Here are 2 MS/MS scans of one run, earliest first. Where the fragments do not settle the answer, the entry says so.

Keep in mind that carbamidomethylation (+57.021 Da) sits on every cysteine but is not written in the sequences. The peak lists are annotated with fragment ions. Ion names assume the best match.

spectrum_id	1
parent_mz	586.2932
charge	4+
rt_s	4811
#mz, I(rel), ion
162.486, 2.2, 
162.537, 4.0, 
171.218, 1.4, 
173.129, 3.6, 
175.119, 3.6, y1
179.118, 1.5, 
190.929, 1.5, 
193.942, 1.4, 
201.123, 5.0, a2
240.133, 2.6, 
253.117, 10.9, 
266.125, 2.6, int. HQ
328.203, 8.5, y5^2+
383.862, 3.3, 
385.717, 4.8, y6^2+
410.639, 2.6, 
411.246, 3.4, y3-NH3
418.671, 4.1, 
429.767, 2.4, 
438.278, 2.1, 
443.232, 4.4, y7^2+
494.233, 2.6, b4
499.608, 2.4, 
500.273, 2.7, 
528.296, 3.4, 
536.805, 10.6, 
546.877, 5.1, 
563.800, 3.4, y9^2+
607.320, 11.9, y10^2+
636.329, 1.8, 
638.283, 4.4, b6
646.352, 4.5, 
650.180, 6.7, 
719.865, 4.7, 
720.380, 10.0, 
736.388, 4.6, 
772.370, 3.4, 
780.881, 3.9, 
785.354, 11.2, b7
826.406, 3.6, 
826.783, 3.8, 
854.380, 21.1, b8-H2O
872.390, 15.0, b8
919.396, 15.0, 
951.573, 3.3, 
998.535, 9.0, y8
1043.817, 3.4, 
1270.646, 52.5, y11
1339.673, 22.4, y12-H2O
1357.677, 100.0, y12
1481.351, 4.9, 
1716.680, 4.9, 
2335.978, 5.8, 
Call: N(+0.98)LHQSGFSLSGSQIDDNIPRR, highly likely, 90%; alternatively NLHQ(+0.98)SGFSLSGSQIDDNIPRR, less likely, 5%
Positional isomers that this scan does not fully resolve.
Calculated mass: 2341.1411 Da | Precursor mass error: +1.1 ppm | Backbone bonds with an ion: 13 of 20 | Source protein: Dihydropyrimidinase-related protein 2 (LOC113109711, A0A6P6Q720) | Observed mass: 2341.144 Da

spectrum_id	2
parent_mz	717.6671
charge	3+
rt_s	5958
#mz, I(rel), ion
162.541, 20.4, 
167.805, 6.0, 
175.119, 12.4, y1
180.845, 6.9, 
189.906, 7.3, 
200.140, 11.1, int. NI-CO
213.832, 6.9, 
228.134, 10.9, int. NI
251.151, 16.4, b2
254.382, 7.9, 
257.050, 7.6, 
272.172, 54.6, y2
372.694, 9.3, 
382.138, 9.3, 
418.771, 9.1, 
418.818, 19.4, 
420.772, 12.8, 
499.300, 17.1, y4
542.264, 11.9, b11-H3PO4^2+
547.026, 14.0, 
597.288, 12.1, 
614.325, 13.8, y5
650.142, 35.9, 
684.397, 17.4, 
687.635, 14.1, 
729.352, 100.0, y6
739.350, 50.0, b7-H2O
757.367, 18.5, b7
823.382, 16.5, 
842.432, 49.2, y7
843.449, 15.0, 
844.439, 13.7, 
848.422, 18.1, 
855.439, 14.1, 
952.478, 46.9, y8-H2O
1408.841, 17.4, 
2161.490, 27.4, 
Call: LHQSGFSLS(+79.97)GSQIDDNIPR, more likely than not, 70%; alternatively LHQSGFSLSGS(+79.97)QIDDNIPR, less likely, 20%
Positional isomers that this scan does not fully resolve.
Source protein: Dihydropyrimidinase-related protein 2 (LOC113109711, A0A6P6Q720) | Observed mass: 2149.979 Da

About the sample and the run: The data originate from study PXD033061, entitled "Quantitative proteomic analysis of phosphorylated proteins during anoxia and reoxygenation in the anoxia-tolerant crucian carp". Sample organism: Carassius carassius. Recorded for this sample: material: brain; extract: phosphopeptides (TiO2 enrichment). The protease used was trypsin. Instrument of acquisition: Q Exactive.